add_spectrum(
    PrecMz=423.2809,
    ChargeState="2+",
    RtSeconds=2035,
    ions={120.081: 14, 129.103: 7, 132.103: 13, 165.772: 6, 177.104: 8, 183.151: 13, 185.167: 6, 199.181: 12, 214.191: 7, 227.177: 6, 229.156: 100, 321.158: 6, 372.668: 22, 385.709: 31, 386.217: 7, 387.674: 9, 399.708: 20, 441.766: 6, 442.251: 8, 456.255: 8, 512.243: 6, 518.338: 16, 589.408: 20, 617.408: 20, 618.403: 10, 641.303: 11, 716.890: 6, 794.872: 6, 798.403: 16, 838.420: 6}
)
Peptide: KIYLVPL (0.45); or KLYLVPL (0.45)
The I/L forms fit the peaks equally well.
Fragment ions, assuming the first: [(132.10, "y1"), (229.16, "y2"), (518.34, "b4"), (617.41, "b5"), (214.19, "a2"), (589.41, "a5")]

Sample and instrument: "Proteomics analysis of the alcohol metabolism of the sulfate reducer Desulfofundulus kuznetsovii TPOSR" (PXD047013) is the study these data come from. The sample was taken from Desulfofundulus sp. TPOSR. Conditions of this sample: strain: TPOSR (DSM 110707); genome: GCF_011393055.1; material: cells; treatment: lactate (20 mM) as electron donor; time: mid-exponential phase. The peptides come from proteins digested with trypsin. Note that the data were acquired on Orbitrap Exploris 480 with HCD fragmentation.